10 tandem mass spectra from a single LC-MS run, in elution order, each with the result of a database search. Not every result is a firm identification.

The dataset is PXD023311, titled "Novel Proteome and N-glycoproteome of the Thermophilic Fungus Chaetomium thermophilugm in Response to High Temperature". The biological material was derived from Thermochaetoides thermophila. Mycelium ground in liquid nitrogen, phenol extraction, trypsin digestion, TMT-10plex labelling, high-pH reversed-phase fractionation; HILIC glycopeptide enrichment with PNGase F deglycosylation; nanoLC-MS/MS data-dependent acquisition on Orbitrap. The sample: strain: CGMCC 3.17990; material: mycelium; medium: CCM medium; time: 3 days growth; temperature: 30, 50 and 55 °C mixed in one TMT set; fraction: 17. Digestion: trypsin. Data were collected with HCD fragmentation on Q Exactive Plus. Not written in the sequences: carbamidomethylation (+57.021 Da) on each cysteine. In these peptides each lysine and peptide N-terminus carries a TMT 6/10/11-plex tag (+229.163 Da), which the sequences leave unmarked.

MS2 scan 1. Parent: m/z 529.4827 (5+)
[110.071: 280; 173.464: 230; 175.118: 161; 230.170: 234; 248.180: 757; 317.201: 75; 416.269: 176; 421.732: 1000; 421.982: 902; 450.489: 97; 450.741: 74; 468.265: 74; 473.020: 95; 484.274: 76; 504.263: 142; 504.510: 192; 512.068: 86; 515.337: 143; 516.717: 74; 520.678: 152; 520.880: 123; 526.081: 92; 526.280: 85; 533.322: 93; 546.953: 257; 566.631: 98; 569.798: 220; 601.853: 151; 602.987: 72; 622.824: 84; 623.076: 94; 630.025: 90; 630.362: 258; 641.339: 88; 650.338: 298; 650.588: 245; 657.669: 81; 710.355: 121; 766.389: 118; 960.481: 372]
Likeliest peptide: no peptide assigned

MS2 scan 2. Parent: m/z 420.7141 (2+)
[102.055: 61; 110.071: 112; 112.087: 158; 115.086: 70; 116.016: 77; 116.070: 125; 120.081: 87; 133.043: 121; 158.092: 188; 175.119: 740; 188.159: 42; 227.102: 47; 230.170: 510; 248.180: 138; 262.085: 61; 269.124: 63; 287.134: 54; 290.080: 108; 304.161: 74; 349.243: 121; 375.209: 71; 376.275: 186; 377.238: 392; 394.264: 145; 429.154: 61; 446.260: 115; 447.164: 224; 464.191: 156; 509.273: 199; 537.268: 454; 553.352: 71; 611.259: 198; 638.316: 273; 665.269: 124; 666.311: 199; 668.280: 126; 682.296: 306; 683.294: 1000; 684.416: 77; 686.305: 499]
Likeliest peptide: not identified

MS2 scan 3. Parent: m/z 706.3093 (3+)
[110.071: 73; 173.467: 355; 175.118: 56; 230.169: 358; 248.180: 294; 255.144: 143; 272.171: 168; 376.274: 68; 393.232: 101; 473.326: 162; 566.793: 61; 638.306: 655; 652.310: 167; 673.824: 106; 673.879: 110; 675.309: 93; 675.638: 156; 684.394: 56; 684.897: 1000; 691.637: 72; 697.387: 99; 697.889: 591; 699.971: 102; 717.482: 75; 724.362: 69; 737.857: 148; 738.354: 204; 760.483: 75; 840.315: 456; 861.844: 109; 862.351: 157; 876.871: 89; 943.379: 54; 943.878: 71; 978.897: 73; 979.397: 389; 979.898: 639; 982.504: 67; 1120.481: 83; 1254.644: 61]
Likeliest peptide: no peptide assigned

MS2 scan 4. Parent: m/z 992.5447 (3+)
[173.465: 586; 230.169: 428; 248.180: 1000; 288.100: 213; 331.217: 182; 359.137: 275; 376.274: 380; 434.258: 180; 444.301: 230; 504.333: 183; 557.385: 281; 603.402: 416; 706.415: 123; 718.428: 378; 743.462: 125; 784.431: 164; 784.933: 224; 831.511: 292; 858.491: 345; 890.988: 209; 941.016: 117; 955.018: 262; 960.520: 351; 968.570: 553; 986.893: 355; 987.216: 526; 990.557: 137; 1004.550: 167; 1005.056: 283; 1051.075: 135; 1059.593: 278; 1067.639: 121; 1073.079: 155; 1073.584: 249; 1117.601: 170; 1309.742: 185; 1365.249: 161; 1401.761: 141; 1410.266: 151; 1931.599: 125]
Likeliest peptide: unassigned

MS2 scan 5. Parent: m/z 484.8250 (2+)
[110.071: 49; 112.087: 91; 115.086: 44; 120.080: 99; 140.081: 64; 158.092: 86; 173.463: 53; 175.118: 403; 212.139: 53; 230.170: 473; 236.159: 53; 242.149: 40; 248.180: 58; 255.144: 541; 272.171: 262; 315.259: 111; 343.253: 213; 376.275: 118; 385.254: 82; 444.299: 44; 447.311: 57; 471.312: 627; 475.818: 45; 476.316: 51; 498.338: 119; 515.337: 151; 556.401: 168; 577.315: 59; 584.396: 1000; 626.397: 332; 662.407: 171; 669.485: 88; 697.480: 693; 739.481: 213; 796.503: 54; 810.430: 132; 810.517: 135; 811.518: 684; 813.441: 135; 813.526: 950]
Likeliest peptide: no confident match

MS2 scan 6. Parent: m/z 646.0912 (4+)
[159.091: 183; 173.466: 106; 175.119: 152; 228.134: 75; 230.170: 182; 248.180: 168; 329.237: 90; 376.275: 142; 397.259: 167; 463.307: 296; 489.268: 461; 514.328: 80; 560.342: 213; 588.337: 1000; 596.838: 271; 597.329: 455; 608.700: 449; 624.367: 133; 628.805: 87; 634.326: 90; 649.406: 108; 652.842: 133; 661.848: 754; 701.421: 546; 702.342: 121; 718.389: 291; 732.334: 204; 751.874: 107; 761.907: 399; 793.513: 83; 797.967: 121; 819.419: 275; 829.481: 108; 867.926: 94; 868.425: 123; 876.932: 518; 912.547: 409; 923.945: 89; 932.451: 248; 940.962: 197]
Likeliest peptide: ESVSENPHFFVTSELSVSK (probable)
Monoisotopic mass: 2580.3477 Da | Residues whose order the peaks leave open: E1-F9, T12-L15, S16-V17
Fragment assignments:
mz,ion
230.170,whole tag
376.275,y1
463.307,y2
628.805,b9^2
649.406,y4
702.342,b10^2
751.874,b11^2

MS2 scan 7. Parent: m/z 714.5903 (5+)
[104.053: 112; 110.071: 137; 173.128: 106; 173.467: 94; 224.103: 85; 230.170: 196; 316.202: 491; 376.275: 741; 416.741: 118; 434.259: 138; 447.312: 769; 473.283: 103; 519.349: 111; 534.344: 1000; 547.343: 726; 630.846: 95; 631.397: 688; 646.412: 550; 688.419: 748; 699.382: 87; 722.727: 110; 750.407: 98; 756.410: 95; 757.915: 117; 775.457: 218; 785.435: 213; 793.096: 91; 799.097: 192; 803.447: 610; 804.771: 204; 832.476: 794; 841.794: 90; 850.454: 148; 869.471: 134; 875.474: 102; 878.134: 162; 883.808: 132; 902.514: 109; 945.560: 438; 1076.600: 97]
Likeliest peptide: not identified

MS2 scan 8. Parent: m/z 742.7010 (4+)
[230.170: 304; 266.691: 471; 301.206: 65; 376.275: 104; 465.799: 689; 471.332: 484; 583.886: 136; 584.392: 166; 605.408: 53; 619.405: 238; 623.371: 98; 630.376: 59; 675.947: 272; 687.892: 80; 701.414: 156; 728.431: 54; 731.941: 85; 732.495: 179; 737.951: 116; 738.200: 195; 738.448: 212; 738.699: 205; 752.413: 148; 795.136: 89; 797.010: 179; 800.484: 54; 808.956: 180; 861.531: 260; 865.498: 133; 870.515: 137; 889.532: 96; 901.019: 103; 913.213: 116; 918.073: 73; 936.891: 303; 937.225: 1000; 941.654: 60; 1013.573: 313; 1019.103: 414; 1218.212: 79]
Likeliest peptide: unknown

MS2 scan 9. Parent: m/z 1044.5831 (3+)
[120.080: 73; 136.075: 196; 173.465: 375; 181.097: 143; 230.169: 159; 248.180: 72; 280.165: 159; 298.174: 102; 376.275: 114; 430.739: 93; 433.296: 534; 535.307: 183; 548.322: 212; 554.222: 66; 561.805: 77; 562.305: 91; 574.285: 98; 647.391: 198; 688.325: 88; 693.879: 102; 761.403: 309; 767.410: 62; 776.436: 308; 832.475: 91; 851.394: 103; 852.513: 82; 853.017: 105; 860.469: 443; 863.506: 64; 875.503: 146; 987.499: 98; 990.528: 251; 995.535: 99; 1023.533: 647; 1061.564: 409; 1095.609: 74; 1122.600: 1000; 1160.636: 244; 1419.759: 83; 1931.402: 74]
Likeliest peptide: unidentified

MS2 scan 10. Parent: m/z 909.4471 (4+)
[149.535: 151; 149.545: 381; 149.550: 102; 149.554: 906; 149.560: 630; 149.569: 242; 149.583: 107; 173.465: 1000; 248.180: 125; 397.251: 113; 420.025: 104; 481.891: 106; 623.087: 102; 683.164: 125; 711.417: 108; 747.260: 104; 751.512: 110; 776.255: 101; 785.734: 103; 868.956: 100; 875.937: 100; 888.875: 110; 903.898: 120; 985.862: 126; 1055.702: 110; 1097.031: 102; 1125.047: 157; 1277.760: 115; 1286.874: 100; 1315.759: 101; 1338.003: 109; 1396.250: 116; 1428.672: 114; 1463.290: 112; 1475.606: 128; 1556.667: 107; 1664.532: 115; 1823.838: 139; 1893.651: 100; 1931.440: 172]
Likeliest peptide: unknown